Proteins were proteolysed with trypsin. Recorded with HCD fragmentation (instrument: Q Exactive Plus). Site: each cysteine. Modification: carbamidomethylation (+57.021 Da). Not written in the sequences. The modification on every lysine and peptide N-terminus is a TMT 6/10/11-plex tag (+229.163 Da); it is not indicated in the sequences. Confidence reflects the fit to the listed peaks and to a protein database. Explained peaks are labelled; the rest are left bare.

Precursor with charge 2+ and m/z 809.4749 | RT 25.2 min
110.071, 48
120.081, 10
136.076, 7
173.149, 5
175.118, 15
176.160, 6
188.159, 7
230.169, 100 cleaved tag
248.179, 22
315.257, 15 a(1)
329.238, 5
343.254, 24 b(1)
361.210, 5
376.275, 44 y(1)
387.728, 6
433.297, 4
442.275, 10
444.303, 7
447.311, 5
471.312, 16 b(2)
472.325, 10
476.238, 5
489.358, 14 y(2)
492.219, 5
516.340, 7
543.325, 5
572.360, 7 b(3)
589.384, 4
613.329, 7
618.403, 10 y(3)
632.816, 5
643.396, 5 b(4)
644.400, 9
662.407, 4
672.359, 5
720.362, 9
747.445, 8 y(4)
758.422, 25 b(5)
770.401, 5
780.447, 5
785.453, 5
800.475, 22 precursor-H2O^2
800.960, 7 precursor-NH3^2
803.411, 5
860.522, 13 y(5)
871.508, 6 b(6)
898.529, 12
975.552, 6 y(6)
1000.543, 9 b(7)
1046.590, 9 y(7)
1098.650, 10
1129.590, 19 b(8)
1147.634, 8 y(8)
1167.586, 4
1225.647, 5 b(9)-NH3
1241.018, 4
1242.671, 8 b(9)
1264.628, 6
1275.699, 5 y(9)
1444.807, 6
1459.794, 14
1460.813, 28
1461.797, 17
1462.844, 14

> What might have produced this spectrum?
LQTADIEEIK, probability 99%

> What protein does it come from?
Nucleobindin 2 (NUCB2, A0A8V0ZSE1), residues 78 to 87; the same sequence is also encoded elsewhere (other genes: 1).

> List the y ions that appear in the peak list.
y1, y2, y3, y4, y5, y6, y7, y8 and y9.

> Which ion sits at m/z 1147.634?
The peak at m/z 1147.634 comes from y(8), that is, the last 8 residues (TADIEEIK), charge 1+.